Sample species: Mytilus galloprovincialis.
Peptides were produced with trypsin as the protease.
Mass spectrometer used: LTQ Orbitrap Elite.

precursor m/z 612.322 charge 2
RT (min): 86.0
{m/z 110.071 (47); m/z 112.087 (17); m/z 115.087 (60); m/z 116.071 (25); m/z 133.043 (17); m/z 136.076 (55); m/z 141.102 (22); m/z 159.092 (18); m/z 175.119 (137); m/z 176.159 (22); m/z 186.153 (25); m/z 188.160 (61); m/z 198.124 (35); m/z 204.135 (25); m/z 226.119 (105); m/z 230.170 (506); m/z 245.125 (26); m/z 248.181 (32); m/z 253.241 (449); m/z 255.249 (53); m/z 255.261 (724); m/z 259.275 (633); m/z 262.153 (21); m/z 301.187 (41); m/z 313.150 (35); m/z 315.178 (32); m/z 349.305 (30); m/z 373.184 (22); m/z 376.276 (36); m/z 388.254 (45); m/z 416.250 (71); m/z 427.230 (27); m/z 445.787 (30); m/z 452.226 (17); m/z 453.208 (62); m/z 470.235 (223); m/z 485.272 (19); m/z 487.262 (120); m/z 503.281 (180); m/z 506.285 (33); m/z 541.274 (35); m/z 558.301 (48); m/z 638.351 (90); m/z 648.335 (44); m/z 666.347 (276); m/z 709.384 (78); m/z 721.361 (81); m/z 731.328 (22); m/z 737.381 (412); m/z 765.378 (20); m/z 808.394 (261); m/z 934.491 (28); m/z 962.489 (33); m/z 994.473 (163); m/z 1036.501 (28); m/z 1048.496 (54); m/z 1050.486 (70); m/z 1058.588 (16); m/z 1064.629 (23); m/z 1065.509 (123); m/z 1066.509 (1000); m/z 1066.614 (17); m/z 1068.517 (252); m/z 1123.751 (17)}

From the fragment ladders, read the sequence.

Precursor neutral mass is 1222.629 Da (m/z 612.322, charge state 2+).

The y-ion series, read from the C-terminus, with a start of 19.018 (water plus a proton):
y1 175.119: +156.101 = R
y2 262.153: +87.034 = S
y4 487.262: +225.109 = a gap, perhaps P + Q
y5 558.301: +71.039 = A
y6 721.361: +163.060 = Y
y7 808.394: +87.033 = S
From the last y ion to the whole peptide (MH+): 415.24 = W with the terminal +229.16

b ladder (N-terminus first), start = proton (1.007):
b1 416.250: +415.243 = W with the terminal +229.16
b2 503.281: +87.031 = S
b3 666.347: +163.066 = Y
b4 737.381: +71.034 = A
b6 962.489: +225.108 = a gap, perhaps P + Q
MH+ - H2O - last b ion: 243.14 = a gap, perhaps R + S

The steps fix [+229.1629]-WSYA{225.108}SR, where a mass stands for residues that they leave open.

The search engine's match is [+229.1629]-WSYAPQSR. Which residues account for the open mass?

225.108: PQ, 225.111 by calculation
Calculated mass 1222.630 Da; observed 1222.629 Da.

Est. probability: 99%
Interpreted peaks: 175.119 is y1 +R; 262.153 is y2 +S; 487.262 is y4 +PQ; 558.301 is y5 +A; 721.361 is y6 +Y; 808.394 is y7 +S; 416.250 is b1 +[+229.1629]-W; 503.281 is b2 +S; 666.347 is b3 +Y; 737.381 is b4 +A; 962.489 is b6 +PQ; 245.125 is y2-NH3; 373.184 is y3-NH3; 470.235 is y4-NH3; 541.274 is y5-NH3; 485.272 is b2-H2O; 648.335 is b3-H2O; 388.254 is a1; 638.351 is a3; 709.384 is a4; 313.150 is PQS internal; 112.087 is imm(R-NH3); 136.076 is imm(Y); 159.092 is imm(W); 230.170 is intact tag